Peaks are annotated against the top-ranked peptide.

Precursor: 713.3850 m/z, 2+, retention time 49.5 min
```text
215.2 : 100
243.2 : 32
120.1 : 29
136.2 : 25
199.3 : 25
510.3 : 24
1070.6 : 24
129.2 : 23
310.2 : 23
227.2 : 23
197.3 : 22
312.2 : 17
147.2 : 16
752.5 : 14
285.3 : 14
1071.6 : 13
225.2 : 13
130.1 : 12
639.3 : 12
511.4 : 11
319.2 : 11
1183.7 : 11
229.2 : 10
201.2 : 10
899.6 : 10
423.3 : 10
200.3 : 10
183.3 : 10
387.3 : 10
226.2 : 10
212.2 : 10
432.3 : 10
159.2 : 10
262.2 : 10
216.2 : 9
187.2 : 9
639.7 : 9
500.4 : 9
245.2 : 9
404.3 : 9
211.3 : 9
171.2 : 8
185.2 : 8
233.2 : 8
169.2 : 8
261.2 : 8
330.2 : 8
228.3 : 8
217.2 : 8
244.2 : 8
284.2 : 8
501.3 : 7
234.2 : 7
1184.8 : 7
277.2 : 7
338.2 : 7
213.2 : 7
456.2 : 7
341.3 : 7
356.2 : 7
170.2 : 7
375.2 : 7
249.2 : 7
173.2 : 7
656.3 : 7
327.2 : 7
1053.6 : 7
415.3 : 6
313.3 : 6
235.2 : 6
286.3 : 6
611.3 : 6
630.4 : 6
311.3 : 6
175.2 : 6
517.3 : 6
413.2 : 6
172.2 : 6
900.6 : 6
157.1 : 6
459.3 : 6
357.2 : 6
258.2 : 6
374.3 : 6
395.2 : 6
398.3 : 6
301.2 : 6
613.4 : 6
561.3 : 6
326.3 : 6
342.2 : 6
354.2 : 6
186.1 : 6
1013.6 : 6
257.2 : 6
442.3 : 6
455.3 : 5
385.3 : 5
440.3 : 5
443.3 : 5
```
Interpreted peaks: y1 = 147.2, y2 = 310.2, y3 = 423.3, y5 = 639.3, y6 = 752.5, y7 = 899.6, y8 = 1013.6, y9 = 1070.6, y10 = 1183.7, b2 = 243.2, b3 = 356.2, b4 = 413.2, y1-H2O = 129.2, y9-NH3 = 1053.6, b2-H2O = 225.2, b3-H2O = 338.2, b4-H2O = 395.2, b6-H2O = 656.3, a2 = 215.2, a4 = 385.3, y4 or b5-NH3 = 510.3, imm(F) = 120.1, imm(Y) = 136.2, y7 isotope = 900.6, y9 isotope = 1071.6, y10 isotope = 1184.8
Putative peptide: EIIGNFIESLYK (99%)
Error: +0.2 ppm
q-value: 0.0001
Protein: ATP-citrate synthase (550686, A0A7M7GSA8)
Observed mass: 1424.755 Da
Residues whose order the peaks leave open: E1-I2, E8-S9

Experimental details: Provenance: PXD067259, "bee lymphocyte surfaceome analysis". Sample species: Apis mellifera. The protease used was trypsin. The spectra come from Orbitrap Exploris 240, and fragmentation was by HCD. Expect fragment mass errors of up to 0.5 m/z.